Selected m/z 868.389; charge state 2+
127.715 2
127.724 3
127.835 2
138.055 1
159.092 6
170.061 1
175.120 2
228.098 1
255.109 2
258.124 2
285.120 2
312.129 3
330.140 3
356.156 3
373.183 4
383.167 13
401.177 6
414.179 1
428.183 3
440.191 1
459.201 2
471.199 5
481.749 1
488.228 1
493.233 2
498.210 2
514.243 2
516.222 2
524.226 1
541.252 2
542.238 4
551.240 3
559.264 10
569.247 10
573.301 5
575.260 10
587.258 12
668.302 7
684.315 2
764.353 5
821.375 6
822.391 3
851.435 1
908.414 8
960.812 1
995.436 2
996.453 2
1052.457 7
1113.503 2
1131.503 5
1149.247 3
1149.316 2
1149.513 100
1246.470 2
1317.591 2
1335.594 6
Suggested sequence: AGSGGAWPGSSGPSSSGSSR
Conf.: 0.99
Modified residues: none
Bond coverage: 10 of 19
Order not shown by the fragments: A1-G5, P13-S15, S16-S19
Marked peaks: 159.092 imm(W), 175.120 y1, 255.109 b4-H2O, 258.124 int. AW, 312.129 b5-H2O, 330.140 b5, 373.183 a6, 383.167 b6-H2O, 401.177 b6, 493.233 y5, 559.264 a7, 569.247 b7-H2O, 575.260 y13^2+, 587.258 b7, 668.302 y14^2+, 684.315 b8, 764.353 y8, 821.375 y9, 908.414 y10, 995.436 y11, 1052.457 y12, 1131.503 y13-H2O, 1149.513 y13, 1317.591 y14-H2O, 1335.594 y14

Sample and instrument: The peptides come from proteins digested with trypsin. Spectra were acquired by HCD fragmentation.